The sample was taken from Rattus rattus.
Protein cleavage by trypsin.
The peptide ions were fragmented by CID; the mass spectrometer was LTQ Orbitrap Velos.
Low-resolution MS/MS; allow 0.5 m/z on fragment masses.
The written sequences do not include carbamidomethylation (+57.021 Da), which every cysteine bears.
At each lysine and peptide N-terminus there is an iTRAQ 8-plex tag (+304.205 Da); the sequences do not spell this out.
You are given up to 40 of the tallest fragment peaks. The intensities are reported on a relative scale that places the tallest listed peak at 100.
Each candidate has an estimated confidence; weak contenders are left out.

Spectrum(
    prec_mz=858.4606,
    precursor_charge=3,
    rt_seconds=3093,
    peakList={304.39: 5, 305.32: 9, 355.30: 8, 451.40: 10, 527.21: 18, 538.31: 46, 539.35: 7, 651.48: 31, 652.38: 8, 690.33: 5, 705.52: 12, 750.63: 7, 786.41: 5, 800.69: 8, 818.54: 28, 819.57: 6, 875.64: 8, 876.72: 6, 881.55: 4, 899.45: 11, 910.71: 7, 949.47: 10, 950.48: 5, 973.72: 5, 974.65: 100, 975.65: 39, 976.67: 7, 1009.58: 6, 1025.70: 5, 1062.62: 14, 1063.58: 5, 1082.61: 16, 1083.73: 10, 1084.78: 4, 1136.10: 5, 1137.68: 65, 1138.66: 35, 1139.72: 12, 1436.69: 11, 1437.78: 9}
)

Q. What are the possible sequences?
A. AESLIGVYPEQGDCVISK, probability 0.99

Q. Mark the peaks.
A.
mz,ion
451.40,y1+ +K
538.31,y2+ +S
651.48,y3+ +I
750.63,y4+ +V
910.71,y5+ +C
1025.70,y6+ +D
1082.61,y7+ +G
1436.69,y10+ +PEQ
800.69,y11++ +Y
705.52,b4+
818.54,b5+ +I
875.64,b6+ +G
974.65,b7+ +V
1137.68,b8+ +Y
1009.58,b16-H2O++
539.35,y2+ 13C
652.38,y3+ 13C
819.57,b5+ 13C
975.65,b7+ 13C
1083.73,y7+ 13C
1138.66,b8+ 13C
1437.78,y10+ 13C

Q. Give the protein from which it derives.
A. Structural maintenance of chromosomes protein 1A (Smc1a, Q9Z1M9, Rattus norvegicus), residues 1197 to 1214.

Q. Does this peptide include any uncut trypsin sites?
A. No.

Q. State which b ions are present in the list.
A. b4, b5, b6, b7 and b8.